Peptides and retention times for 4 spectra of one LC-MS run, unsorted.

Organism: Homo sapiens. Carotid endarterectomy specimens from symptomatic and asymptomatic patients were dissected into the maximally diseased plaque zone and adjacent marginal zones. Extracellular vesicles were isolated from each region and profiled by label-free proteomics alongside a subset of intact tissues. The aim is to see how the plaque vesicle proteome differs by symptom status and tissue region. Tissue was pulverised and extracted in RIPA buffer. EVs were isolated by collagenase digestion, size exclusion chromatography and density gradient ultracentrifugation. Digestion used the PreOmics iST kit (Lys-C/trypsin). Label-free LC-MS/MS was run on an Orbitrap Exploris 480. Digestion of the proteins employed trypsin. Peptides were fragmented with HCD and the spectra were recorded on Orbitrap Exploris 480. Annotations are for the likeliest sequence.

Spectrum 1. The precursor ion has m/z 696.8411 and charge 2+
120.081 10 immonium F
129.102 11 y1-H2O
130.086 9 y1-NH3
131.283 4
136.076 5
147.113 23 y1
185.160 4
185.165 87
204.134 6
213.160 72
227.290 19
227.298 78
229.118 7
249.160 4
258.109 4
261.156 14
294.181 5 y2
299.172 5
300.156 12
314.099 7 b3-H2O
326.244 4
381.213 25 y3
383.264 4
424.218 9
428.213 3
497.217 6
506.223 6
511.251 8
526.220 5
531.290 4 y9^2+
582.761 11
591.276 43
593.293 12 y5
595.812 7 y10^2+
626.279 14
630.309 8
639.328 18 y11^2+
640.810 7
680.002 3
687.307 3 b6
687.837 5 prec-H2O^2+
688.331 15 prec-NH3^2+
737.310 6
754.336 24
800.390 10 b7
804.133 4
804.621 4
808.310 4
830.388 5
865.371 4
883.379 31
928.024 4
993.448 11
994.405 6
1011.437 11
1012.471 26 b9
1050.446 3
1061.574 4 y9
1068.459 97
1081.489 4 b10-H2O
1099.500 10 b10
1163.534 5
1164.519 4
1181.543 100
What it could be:
* DSEAQRLPDSFK (confidence 99%)
Likely co-fragmented peptide: IVLGQEQDSYGGK, 2+, precursor 697.35. Ions: y2 204.13 | b2 213.16 | y3 261.16 | b3 326.24 | b4 383.26 | y4 424.22 | y5 511.25 | y6 626.28 | y7 754.34 | y8 883.38 | y9 1011.44 | y10 1068.46 | y11 1181.54
Recorded at 27.3 min

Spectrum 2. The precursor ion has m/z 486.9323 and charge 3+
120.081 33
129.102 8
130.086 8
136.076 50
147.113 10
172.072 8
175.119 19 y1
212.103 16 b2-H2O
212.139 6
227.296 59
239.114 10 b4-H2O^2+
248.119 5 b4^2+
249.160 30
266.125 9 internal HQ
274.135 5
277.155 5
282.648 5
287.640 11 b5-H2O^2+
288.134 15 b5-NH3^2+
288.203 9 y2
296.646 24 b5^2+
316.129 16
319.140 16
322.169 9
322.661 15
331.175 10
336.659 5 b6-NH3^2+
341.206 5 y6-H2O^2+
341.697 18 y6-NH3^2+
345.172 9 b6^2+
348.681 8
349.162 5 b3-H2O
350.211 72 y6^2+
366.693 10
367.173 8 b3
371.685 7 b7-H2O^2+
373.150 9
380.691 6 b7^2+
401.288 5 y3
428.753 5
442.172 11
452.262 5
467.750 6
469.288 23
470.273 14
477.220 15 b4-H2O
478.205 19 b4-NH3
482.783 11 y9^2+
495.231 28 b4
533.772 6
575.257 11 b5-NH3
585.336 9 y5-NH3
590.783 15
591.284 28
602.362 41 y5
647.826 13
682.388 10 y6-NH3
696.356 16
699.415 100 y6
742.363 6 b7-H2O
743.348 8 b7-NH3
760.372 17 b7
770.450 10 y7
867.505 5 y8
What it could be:
* QTHQPPAPNSLIR (confidence 99%)
Recorded at 19.9 min

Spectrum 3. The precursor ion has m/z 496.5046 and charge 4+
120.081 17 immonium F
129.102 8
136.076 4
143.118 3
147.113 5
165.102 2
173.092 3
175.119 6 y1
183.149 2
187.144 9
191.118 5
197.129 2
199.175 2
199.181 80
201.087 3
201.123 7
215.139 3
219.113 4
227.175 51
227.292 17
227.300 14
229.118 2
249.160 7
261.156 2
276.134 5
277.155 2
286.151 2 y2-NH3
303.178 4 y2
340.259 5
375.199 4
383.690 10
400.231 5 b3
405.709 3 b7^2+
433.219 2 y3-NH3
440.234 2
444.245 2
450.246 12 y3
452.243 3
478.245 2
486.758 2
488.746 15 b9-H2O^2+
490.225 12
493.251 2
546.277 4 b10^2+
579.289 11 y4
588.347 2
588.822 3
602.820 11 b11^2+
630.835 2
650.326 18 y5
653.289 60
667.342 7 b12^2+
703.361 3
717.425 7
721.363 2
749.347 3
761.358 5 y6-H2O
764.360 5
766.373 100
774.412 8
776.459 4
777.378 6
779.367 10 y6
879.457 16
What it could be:
* KRDPPSEPSPLEAEFQR (confidence 99%)
Recorded at 28.9 min

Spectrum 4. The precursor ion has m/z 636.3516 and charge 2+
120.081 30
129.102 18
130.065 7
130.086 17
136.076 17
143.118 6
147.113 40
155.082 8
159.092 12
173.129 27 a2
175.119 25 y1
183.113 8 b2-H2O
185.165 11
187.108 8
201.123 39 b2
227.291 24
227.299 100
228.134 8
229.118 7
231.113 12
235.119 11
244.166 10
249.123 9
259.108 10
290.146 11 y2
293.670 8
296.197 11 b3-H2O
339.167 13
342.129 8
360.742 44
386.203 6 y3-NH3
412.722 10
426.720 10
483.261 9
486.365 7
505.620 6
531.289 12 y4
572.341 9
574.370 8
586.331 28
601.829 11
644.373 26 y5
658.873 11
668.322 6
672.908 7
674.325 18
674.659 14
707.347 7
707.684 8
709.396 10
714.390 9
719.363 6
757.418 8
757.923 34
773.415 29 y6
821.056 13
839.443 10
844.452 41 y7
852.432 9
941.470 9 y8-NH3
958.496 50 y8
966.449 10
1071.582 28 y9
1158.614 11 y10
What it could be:
* LSLNAELQLDR (confidence 99%)
Recorded at 53.0 min